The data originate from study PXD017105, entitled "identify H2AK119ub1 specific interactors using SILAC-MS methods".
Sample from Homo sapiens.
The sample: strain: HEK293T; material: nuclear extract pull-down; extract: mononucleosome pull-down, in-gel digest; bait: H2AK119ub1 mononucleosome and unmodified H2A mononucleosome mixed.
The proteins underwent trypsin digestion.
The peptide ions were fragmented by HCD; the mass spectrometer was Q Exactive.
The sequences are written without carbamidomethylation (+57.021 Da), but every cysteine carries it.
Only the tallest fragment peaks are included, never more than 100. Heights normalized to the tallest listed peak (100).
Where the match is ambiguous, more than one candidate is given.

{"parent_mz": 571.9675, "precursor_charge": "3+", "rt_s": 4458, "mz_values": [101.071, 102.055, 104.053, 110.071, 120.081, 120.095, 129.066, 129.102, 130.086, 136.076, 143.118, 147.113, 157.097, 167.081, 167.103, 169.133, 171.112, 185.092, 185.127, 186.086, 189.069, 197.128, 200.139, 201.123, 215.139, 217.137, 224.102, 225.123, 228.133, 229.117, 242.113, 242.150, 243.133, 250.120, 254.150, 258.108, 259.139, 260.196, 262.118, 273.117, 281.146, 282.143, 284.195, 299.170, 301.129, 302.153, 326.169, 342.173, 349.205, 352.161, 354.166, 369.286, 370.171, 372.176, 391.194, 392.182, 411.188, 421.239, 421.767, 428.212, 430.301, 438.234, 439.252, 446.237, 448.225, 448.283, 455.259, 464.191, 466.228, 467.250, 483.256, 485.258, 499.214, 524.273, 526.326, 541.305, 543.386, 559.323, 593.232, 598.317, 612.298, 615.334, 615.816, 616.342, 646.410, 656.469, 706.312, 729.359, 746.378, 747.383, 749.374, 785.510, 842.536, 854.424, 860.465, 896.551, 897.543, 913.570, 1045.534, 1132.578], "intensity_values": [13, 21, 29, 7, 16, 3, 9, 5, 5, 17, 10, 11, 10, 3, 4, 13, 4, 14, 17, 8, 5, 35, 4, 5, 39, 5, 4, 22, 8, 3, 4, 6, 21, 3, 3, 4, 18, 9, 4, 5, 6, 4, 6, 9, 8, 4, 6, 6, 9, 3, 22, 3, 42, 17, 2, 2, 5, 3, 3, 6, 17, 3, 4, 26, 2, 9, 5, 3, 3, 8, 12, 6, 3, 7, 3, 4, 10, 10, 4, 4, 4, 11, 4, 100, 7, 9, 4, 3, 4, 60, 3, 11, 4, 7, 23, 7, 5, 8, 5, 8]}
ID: EIELPSGQLMGLFNR(+10.01)
Confidence: near certain, 99%
Error: +0.7 ppm | Cleavages seen: 11 of 14 | Protein match: RNA cytidine acetyltransferase (NAT10, Q9H0A0) | Order not shown by the fragments: E1-I2, S6-Q8
Peak assignments: 185.127 y1 | 299.170 y2 | 446.237 y3 | 559.323 y4 | 616.342 y5 | 747.383 y6 | 860.465 y7 | 1132.578 y10 | 243.133 b2 | 372.176 b3 | 485.258 b4 | 854.424 b8 | 282.143 y2-NH3 | 225.123 b2-H2O | 354.166 b3-H2O | 467.250 b4-H2O | 102.055 a1 | 215.139 a2 | 143.118 internal-GL-CO | 157.097 internal-PS-CO | 167.081 internal-PS-H2O | 171.112 internal-GL | 185.092 internal-PS | 186.086 internal-GQ | 189.069 internal-MG | 224.102 internal-PSG-H2O | 242.113 internal-PSG | 242.150 internal-QL | 262.118 internal-FN | 273.117 internal-SGQ | 302.153 internal-LMG | 370.171 internal-PSGQ | 483.256 internal-PSGQL | 101.071 imm. Q | 104.053 imm. M | 120.081 imm. F